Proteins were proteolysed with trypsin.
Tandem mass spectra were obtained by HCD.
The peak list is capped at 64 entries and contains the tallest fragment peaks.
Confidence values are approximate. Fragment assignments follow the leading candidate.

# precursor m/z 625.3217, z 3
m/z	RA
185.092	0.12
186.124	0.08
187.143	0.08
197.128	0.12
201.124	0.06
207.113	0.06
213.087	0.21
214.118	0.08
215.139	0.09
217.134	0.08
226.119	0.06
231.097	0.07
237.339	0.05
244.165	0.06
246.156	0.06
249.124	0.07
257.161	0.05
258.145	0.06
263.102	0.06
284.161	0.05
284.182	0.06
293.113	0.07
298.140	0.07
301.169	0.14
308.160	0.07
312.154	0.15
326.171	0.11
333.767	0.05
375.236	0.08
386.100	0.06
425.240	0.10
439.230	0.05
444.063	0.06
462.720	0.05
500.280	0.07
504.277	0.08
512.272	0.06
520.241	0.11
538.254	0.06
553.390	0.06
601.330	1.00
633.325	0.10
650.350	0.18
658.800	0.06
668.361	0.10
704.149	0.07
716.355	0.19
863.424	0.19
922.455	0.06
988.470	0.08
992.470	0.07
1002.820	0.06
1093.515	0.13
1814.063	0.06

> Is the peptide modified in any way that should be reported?
The answer is no.

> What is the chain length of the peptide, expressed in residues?
Number of residues: 16.

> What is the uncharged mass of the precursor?
Take the m/z, subtract 1.00728, multiply what remains by 3, and you get 1872.943 Da.

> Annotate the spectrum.
185.092 is internal DP-CO | 187.143 is internal TI-CO | 197.128 is internal PV | 201.124 is internal TV | 213.087 is internal DP | 215.139 is internal TI | 226.119 is b2 | 231.097 is internal ET | 257.161 is y2-NH3 | 263.102 is internal FD | 301.169 is y5(2+) | 308.160 is b3-NH3 | 326.171 is internal PVE | 375.236 is y3 | 504.277 is y4 | 538.254 is b5-NH3 | 601.330 is y5 | 650.350 is b6-H2O | 668.361 is b6 | 716.355 is y6 | 863.424 is y7 | 992.470 is y8 | 1093.515 is y9

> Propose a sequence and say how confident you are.
1. QPVETIITEFDPETVR - 99%

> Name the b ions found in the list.
b2 and b6.

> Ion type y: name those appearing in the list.
y3, y4, y5, y6, y7, y8 and y9.